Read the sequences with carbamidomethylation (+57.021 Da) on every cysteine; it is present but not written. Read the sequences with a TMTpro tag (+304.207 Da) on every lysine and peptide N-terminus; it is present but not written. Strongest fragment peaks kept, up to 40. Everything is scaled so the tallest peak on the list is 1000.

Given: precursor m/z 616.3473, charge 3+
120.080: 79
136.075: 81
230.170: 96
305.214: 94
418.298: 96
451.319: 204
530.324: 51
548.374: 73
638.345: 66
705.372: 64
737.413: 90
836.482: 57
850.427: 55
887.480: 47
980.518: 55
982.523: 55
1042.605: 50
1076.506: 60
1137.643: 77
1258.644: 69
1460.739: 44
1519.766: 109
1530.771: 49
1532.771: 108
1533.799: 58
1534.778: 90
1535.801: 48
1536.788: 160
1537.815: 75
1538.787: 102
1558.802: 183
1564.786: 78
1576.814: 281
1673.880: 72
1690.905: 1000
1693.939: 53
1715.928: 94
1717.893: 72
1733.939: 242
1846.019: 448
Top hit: EELEEVIKDI + a sodium ion in place of a proton (+21.982 Da) (site open)
Confidence: outside chance, 30%
Lower-ranked matches: LSDQWQRAARGVR [outside chance, 5%]
Neutral mass: 1846.020 Da
Explained peaks for the first candidate: cleaved tag at 305.214; y6 at 1042.605; b9 at 1715.928

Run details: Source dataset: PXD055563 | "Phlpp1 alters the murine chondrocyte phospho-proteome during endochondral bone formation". Derived from Mus musculus. Conditions of this sample: material: chondrocytes; extract: total protein (unenriched); fraction: 02. Protease: trypsin. The measurements were made on Orbitrap Fusion Lumos.